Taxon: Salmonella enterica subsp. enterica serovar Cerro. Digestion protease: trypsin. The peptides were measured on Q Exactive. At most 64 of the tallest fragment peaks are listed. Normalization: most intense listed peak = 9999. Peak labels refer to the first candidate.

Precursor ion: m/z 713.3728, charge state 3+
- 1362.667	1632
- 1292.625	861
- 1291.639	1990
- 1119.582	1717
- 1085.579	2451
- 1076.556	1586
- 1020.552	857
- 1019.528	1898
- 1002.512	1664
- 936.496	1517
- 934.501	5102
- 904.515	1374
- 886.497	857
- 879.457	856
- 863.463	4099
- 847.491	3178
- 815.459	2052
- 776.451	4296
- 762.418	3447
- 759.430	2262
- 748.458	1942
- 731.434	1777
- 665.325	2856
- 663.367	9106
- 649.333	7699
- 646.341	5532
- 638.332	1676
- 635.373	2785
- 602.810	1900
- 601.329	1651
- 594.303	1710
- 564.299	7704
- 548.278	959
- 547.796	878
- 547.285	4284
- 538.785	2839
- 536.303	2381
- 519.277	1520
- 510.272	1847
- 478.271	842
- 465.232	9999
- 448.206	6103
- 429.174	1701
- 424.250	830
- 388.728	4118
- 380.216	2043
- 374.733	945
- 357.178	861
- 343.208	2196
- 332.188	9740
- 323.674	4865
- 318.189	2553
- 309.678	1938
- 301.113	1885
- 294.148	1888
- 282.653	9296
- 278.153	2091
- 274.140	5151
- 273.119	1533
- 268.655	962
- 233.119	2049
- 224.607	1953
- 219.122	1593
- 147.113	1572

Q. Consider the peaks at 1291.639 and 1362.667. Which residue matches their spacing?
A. The spacing comes out at 71.028. That corresponds to alanine (A), residue mass 71.037.

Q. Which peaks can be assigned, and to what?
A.
y1 147.113
b4-NH3^2 224.607
b4^2 233.119
internal-GNT 273.119
b5-NH3^2 274.140
y2 278.153
b5^2 282.653
internal-DGQ 301.113
b6-NH3^2 323.674
b6^2 332.188
internal-IAGD 357.178
b7-NH3^2 380.216
b7^2 388.728
b8^2 424.250
b4-NH3 448.206
b4 465.232
y4 478.271
b10^2 510.272
a5 536.303
b11^2 538.785
b5 564.299
b12-NH3^2 594.303
b12^2 602.810
a6 635.373
b13^2 638.332
b6-NH3 646.341
y6 649.333
b6 663.367
a7 748.458
b7-NH3 759.430
y7 762.418
b7 776.451
b8 847.491
y8 863.463
b9-H2O 886.497
b9 904.515
y9 934.501
b10-NH3 1002.512
b10 1019.528
b11 1076.556
y11 1119.582
y13 1291.639
y14 1362.667

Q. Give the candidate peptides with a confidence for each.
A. RNGHVVIAGDGQATLGNTVMK (confidence 99%)

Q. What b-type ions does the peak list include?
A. b4, b5, b6, b7, b8, b9, b10, b11, b12 and b13.

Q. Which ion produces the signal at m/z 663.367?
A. The peak at m/z 663.367 is the ion b6, which here means the first 6 residues (RNGHVV), charge 1+.

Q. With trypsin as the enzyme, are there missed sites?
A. The peptide has 1, after R1.